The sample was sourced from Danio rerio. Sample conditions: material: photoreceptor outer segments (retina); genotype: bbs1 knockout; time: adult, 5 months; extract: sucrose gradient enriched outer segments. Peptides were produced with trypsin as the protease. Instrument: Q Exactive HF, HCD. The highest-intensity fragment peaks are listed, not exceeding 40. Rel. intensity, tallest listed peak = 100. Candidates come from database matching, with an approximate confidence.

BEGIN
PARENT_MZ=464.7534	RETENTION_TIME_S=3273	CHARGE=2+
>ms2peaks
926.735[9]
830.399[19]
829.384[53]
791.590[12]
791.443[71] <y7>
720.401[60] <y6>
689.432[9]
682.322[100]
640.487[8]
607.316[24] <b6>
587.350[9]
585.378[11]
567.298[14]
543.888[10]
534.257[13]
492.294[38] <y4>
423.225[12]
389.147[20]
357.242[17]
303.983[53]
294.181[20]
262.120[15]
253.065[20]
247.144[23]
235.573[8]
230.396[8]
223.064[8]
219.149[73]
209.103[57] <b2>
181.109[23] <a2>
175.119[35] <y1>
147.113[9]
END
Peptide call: HALDGLFR (0.99)
Mods: none | Theoretical neutral mass: 927.4926 Da | Precursor mass error: -0.4 ppm | Explained intensity: 36% | Protein: Mitochondrial dicarboxylate carrier (slc25a10b, Q7ZWA7) | Measured neutral mass: 927.492 Da